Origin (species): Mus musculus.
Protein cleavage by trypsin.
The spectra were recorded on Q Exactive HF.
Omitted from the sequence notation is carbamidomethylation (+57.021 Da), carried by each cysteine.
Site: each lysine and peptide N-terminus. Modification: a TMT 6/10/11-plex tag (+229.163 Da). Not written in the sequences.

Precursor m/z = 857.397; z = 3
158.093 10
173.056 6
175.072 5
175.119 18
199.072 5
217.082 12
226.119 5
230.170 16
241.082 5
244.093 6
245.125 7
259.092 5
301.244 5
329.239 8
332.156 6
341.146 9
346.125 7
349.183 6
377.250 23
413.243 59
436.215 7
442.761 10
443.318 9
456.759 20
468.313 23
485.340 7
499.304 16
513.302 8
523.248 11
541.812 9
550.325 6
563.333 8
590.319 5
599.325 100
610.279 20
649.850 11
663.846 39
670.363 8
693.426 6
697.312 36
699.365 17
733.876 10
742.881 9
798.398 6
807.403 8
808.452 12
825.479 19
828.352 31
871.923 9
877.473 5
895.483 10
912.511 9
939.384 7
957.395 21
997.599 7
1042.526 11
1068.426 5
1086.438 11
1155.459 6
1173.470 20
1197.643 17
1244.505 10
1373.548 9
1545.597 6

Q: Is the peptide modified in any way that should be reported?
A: No, there is none to report.

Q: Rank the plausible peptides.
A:
1. VRPQDSIGDEASEEMSSSSSSR - very high, 99%

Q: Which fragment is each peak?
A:
158.093,y1-NH3
173.056,int(GD)
175.072,int(SS)
175.119,y1
199.072,int(SE-H2O)
217.082,int(SE)
226.119,int(PQ)
230.170,whole tag
241.082,int(EE-H2O)
244.093,int(QD)
245.125,y2-NH3
259.092,int(EE)
301.244,a1
329.239,b1
332.156,y3-NH3
341.146,int(PQD)
346.125,int(SEE)
349.183,y3
413.243,b5++
436.215,y4
456.759,b6++
468.313,b2-NH3
485.340,b2
513.302,b7++
523.248,y5
541.812,b8++
590.319,b9-H2O++
599.325,b9++
610.279,y6
663.846,b10++
693.426,b4-NH3
697.312,y7
699.365,b11++
733.876,b12-H2O++
742.881,b12++
798.398,b13-H2O++
807.403,b13++
808.452,b5-NH3
825.479,b5
828.352,y8
871.923,b14++
895.483,b6-NH3
912.511,b6
939.384,y9-H2O
957.395,y9
1068.426,y10-H2O
1086.438,y10
1155.459,y11-H2O
1173.470,y11
1197.643,b9
1244.505,y12
1373.548,y13
1545.597,y15

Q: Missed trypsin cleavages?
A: Zero missed sites.